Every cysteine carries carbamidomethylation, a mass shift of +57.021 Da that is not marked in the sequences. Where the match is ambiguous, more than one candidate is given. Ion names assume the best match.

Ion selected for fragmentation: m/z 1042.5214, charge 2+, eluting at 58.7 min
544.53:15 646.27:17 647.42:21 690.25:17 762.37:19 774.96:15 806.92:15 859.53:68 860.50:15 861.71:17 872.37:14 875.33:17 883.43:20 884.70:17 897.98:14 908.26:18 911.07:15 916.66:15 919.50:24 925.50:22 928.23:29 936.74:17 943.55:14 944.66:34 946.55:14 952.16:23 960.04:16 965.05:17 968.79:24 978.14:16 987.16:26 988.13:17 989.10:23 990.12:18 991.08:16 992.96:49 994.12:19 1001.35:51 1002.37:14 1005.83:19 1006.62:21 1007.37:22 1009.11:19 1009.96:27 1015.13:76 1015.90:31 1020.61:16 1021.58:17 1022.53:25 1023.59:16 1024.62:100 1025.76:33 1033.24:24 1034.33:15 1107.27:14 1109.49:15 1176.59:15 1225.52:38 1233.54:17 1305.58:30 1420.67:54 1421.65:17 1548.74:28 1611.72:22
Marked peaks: {"b6-18": 646.27, "b6-17": 647.42, "b7-17 or y7": 762.37, "y14^2": 774.96, "y8": 859.53, "y8 M+1": 860.50, "y17^2": 925.50, "y11": 1176.59, "b11": 1225.52, "y12 or b12-17": 1305.58, "y13": 1420.67, "y13 M+1": 1421.65, "y14": 1548.74, "b15": 1611.72}
ID: FSTTVKDEEGMPAFALVNK (99%)
Modified residues: none
Molecular formula: C93H146N22O30S
Precursor mass error: -0.6 ppm
Share of listed intensity explained: 25%
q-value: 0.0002

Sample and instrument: The protein sample was treated with trypsin for digestion. Fragment ions were generated by CID. Fragment m/z values are accurate only to about 0.5.